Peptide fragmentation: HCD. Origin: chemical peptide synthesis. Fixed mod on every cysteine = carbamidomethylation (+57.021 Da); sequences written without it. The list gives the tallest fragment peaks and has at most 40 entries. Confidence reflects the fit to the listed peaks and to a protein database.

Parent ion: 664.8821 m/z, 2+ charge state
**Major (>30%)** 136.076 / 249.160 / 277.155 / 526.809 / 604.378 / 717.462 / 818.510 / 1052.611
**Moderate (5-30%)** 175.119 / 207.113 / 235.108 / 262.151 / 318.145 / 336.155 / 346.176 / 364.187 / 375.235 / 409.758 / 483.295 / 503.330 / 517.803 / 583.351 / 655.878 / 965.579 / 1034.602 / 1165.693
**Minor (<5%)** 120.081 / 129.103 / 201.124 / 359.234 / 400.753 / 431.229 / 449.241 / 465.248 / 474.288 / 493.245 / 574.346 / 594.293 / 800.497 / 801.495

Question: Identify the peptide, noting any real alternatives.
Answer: YLSFTLTKLSR, 0.99

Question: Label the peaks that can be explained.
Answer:
120.081 → F immonium
136.076 → Y immonium
175.119 → y1
201.124 → internal LS
207.113 → internal SF-CO
235.108 → internal SF
249.160 → a2
262.151 → y2
277.155 → b2
318.145 → internal SFT-H2O
336.155 → internal SFT
346.176 → b3-H2O
359.234 → y6²⁺
364.187 → b3
375.235 → y3
400.753 → y7-H2O²⁺
409.758 → y7²⁺
449.241 → internal LSFT
474.288 → y8-H2O²⁺
483.295 → y8²⁺
493.245 → b4-H2O
503.330 → y4
517.803 → y9-H2O²⁺
526.809 → y9²⁺
574.346 → y10-H2O²⁺
583.351 → y10²⁺
594.293 → b5-H2O
604.378 → y5
655.878 → parent-H2O²⁺
717.462 → y6
800.497 → y7-H2O
818.510 → y7
965.579 → y8
1034.602 → y9-H2O
1052.611 → y9
1165.693 → y10

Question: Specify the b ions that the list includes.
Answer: b2 and b3.

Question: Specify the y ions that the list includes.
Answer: y1, y2, y3, y4, y5, y6, y7, y8, y9 and y10.